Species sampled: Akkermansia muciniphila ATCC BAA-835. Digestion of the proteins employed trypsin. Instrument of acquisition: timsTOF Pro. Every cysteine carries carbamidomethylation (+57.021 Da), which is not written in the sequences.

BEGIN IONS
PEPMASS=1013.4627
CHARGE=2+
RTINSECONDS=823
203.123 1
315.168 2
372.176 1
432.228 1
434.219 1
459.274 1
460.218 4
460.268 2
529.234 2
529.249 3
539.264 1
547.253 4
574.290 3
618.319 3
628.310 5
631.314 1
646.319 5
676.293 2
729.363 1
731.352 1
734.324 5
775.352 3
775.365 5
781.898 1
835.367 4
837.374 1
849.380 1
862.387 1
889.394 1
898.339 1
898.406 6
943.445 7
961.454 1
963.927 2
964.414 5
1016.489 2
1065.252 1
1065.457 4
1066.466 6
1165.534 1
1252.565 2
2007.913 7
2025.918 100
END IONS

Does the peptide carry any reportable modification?
No reportable modification.

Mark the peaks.
- 203.123: a2
- 432.228: a5
- 459.274: y4
- 460.218: b5
- 529.249: b6-H2O
- 547.253: b6
- 574.290: y5
- 628.310: b7-H2O
- 646.319: b7
- 734.324: y6
- 775.352: y14-NH3++
- 775.365: b8
- 835.367: y7
- 862.387: b9
- 889.394: y17-H2O++
- 898.406: y17++
- 943.445: b10-H2O
- 961.454: b10
- 963.927: y18++
- 964.414: y8
- 1065.457: y9
- 2025.918: prec

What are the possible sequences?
{"VMTGASVESVTETCDGQVR": "99%"}

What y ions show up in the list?
y4, y5, y6, y7, y8, y9, y17 and y18.

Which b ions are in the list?
b5, b6, b7, b8, b9 and b10.